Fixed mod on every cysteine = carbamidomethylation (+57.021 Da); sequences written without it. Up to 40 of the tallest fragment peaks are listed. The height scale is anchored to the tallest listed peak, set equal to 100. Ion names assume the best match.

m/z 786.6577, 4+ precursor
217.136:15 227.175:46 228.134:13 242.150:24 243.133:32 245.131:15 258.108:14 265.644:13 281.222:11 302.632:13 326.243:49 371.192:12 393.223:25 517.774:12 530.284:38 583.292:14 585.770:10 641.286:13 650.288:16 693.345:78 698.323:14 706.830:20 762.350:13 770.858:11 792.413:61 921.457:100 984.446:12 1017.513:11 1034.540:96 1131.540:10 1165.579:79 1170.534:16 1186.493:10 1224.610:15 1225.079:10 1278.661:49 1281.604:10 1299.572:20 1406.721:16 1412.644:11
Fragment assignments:
217.136	internal LM-CO
227.175	internal LL
228.134	internal NL
242.150	internal LQ
243.133	internal LE
245.131	internal LM
258.108	internal EQ
265.644	y4(2+)
326.243	b3
371.192	internal LEQ
393.223	y3
517.774	y8(2+)
530.284	y4
583.292	y9(2+)
693.345	y5
792.413	y6
921.457	y7
1017.513	y8-NH3
1034.540	y8
1165.579	y9
1278.661	y10
1406.721	y11
Match: VLLLEQWNDRNENLQLMLEVYHFAR (0.99)
Modifications: none | Chemical formula: C142H219N39O40S | Explained intensity: 77% | Backbone bonds with an ion: 10 of 24 | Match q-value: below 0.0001 | Protein: Spectrin beta chain (EmuJ_000849000, A0A068YF82) | Location: 1997-2021 | Taxon: Echinococcus multilocularis | Observed mass: 3142.602 Da | Order taken from the database: V1-L3, L4-L14, F23-R25

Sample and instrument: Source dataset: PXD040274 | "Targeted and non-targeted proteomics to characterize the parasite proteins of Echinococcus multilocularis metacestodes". The sample is from Echinococcus multilocularis. Recorded for this sample: material: metacestode vesicle tissue; method: nanoLC C18, Q Exactive, data-dependent label-free. Digestion was done with trypsin. Ions fragmented via HCD.